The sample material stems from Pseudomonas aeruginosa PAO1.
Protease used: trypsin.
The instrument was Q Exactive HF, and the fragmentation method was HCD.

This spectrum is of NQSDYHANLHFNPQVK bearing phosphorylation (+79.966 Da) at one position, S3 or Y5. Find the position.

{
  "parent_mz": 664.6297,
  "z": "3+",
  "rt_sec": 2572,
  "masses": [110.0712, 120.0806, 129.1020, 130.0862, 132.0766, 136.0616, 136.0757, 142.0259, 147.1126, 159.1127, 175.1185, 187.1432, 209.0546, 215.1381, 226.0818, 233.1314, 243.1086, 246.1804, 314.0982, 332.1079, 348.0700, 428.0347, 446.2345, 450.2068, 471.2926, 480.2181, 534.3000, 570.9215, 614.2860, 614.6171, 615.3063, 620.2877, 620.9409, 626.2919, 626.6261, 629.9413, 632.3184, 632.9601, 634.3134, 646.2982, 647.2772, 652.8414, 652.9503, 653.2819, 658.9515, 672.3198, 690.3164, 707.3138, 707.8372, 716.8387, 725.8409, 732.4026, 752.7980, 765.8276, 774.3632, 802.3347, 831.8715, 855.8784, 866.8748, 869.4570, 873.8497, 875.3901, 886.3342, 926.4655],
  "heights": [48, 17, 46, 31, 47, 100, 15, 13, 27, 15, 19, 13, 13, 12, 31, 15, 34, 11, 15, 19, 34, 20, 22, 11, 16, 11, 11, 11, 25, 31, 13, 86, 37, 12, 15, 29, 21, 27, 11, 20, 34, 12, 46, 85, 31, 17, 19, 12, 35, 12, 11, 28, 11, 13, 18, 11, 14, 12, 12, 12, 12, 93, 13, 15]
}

Y5 bears the modification, and the peptide is NQSDY(ph)HANLHFNPQVK. Looking at y12^2 at 774.3632 and y13^2 at 831.8715, the match is with Y5, not with S3.

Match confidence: very strong
Annotation:
m/z 110.0712: immonium H
m/z 120.0806: immonium F
m/z 129.1020: y1-18
m/z 130.0862: y1-17
m/z 136.0757: immonium Y
m/z 147.1126: y1
m/z 226.0818: b2-17
m/z 243.1086: b2
m/z 246.1804: y2
m/z 471.2926: y4
m/z 652.8414: y11^2
m/z 658.9515: parent-17^3
m/z 732.4026: y6
m/z 774.3632: y12^2
m/z 831.8715: y13^2
m/z 866.8748: y14-17^2
m/z 869.4570: y7
m/z 873.8497: b14^2
m/z 875.3901: y14^2